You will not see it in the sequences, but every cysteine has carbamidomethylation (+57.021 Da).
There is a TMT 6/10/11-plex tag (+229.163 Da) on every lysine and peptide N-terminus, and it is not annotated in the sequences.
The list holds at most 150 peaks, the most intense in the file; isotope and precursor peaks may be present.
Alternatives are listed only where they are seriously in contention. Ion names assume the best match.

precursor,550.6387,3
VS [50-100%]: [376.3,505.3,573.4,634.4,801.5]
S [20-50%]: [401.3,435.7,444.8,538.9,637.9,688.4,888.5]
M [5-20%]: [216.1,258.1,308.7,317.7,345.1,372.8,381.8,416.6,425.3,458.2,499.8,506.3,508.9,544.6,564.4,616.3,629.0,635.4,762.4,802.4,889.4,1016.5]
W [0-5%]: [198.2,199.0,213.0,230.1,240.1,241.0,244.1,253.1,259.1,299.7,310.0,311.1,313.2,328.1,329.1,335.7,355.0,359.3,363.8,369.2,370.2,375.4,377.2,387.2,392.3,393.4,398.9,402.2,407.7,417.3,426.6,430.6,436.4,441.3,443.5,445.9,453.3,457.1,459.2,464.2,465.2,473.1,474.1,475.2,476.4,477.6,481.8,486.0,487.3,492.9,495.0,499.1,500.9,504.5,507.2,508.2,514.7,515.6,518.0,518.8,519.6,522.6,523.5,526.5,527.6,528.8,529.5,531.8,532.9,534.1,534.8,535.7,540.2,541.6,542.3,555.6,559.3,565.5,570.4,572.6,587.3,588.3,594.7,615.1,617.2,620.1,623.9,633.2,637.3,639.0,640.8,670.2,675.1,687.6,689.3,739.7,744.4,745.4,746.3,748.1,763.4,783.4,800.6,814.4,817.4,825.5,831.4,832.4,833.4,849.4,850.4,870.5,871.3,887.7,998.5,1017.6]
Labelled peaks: y3++ (317.7) | y1+ (376.3) | y1+ iso1 (377.2) | y4++ (381.8) | b5++ (401.3) | y5-H2O++ or y5-NH3++ (416.6) | y5++ (425.3) | b6-H2O++ (435.7) | b6++ (444.8) | b2+ (458.2) | b2+ iso1 (459.2) | y6++ (481.8) | y2-H2O+ (487.3) | b7-H2O++ (499.8) | y2+ (505.3) | y2+ iso1 (506.3) | b7++ (508.9) | b3+ (559.3) | b8-H2O++ (564.4) | b8++ (573.4) | y3-H2O+ (616.3) | y3-H2O+ iso1 (617.2) | y3+ (634.4) | y3+ iso1 (635.4) | b9++ (637.9) | b4+ (688.4) | b4+ iso1 (689.3) | y4-NH3+ (745.4) | y4-NH3+ iso1 (746.3) | y4+ (762.4) | y4+ iso1 (763.4) | b5+ (801.5) | b5+ iso1 (802.4) | y5-NH3+ (832.4) | y5-NH3+ iso1 (833.4) | y5+ (849.4) | y5+ iso1 (850.4) | b6-H2O+ (870.5) | b6-H2O+ iso1 (871.3) | b6+ (888.5) | b6+ iso1 (889.4) | b7+ (1016.5) | b7+ iso1 (1017.6)
Call: EVTELSQEEK
Conf.: 99%
Mods: only the fixed ones | Calculated monoisotopic mass: 1648.8925 Da | Error: +1.1 ppm | Matched intensity: 77% | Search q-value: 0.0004 | Source protein: Transcription factor E2F3 (E2F3, O00716) | Location: 262-271 | Taxon: Homo sapiens | Measured neutral mass: 1648.894 Da | Order not fixed by the main ion series: E1-V2

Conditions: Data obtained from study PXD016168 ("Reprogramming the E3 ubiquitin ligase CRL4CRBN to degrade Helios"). The sample was prepared from Homo sapiens. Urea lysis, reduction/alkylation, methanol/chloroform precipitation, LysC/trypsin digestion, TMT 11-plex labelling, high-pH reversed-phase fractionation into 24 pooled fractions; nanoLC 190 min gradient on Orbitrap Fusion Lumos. The enzyme used for digestion was trypsin. MS2 spectra: CID, acquired on Orbitrap Fusion Lumos. Fragment masses are of low resolution, good to about 0.5 m/z.